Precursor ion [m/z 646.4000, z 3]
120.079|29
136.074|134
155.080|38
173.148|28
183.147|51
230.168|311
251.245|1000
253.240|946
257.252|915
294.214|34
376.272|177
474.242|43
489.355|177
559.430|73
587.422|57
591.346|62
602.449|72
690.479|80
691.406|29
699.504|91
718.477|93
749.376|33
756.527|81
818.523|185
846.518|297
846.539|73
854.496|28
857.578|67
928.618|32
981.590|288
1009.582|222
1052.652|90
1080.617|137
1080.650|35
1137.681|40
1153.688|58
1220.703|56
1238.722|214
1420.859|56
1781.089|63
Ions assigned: y1 +K(tmt) 376.272; y2 +L 489.355; y3 +L 602.449; y4 +P 699.504; y5 +G 756.527; y6 +T 857.578; y7 +A 928.618; b1 +(tmt)-K(tmt) 587.422; b1++ 294.214; b2 +M 718.477; b3 +Q 846.518; b4 +Y 1009.582; b5 +A 1080.617; b6++ +T 591.346; b7-H2O 1220.703; a1 559.430; a2 690.479; a3 818.523; a4 981.590; imm(Y) 136.074
Interpretation: (tmt)-K(tmt)MQYATGPLLK(tmt)
Posterior probability: 99%
PTMs: a TMT 6/10/11-plex tag on the N-terminus, a TMT 6/10/11-plex tag on K1 and a TMT 6/10/11-plex tag on K11 | Formula: C81[13C]12H156N17[15N]3O21S | Calculated mass: 1936.1788 Da | Mass error: -0.3 ppm | Taxon: Homo sapiens | Measured neutral mass: 1936.178 Da | Termini: one end was not made by the enzyme | Order not fixed by the main ion series: none

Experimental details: Sample: Homo sapiens. Recorded for this sample: material: cells; strain: RKO; clinical group: colorectal carcinoma; extract: MHC class I immunoprecipitation (W6/32); tmt channels: four technical replicates of one cell line (126-129). Proteins were digested with trypsin. MS used: Orbitrap Exploris 480.